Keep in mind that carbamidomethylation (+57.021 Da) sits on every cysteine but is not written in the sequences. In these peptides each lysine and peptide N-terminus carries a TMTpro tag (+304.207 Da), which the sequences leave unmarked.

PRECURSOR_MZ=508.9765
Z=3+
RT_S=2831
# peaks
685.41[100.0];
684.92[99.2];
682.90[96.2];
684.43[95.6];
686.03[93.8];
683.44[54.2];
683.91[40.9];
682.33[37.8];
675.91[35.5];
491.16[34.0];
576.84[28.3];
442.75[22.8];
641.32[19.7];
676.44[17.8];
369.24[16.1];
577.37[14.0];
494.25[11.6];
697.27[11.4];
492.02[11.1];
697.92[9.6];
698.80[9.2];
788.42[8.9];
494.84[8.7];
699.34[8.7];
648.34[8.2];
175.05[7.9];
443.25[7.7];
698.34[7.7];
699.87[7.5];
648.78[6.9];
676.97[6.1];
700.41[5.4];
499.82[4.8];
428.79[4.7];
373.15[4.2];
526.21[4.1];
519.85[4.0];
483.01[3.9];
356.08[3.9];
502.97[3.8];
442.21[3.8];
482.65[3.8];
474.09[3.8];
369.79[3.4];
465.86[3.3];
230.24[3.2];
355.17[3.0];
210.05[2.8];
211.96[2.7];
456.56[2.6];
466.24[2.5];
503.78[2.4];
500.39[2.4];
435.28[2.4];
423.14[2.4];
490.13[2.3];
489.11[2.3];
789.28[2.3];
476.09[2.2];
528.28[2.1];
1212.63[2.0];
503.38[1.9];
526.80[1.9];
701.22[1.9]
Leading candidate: KFPGNPTR
Probability: 0.90
Modified residues: only the fixed ones
Precursor error: +0.5 ppm
Matched intensity: 18%
Cleavages seen: 6 of 7
Protein match: Rifampin ADP-ribosyl transferase (KY5_0105c, A0A291Q0S5)
Position in protein: 89-96
Observed mass: 1523.908 Da
Matched peaks: 175.05 (y1), 355.17 (y3-H2O), 369.24 (b1 2+), 373.15 (y3), 442.75 (b2 2+), 491.16 (b3 2+), 519.85 (b4 2+), 576.84 (b5 2+), 641.32 (y6), 675.91 (b7 2+), 788.42 (y7), 789.28 (y7 M+1)

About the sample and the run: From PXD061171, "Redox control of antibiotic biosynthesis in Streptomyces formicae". Species sampled: Streptomyces formicae. Experimental condition: material: whole-cell biomass; medium: SFM agar; time: 5 days growth. The protease used was trypsin. MS instrument: Orbitrap Eclipse | fragmentation: CID. Fragment m/z values are accurate only to about 0.5.